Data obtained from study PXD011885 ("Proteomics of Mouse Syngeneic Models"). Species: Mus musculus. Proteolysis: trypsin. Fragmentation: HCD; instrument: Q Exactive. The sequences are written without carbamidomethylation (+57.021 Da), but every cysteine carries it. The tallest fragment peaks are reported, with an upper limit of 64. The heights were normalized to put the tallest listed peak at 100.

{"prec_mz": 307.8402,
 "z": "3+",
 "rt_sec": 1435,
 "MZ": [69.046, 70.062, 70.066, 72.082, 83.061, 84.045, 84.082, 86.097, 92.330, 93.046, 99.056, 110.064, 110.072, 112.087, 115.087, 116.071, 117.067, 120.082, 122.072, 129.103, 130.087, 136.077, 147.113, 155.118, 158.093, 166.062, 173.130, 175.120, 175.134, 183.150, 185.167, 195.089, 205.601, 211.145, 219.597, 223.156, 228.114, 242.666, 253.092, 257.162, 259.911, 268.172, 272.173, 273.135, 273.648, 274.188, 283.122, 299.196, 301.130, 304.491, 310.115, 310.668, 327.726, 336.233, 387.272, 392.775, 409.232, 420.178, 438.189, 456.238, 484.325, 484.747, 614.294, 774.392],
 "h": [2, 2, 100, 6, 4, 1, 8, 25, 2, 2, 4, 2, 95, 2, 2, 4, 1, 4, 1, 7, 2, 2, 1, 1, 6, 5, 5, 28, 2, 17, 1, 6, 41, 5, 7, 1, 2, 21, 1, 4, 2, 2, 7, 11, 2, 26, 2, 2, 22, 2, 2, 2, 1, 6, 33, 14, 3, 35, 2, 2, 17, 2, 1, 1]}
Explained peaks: 175.12 is y1+ | 274.19 is y2+ | 387.27 is y3+ | 484.33 is y4+ | 242.67 is y4++ | 301.13 is b2+ | 438.19 is b3+ | 219.60 is b3++ | 158.09 is y1-NH3+ | 257.16 is y2-NH3+ | 283.12 is b2-H2O+ | 420.18 is b3-H2O+ | 273.14 is a2+ | 183.15 is int PI-CO | 211.15 is int PI | 70.07 is imm(P) | 72.08 is imm(V) | 86.10 is imm(L/I) | 110.07 is imm(H) | 112.09 is imm(R-NH3) | 136.08 is imm(Y)
Best candidate: HYHPIVR 99%
Modified residues: none
Molecular formula: C43H64N14O9
Bonds covered: 5 of 6
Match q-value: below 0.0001
Organism: Mus musculus
Precursor neutral mass: 920.499 Da
Order taken from the database: H1-Y2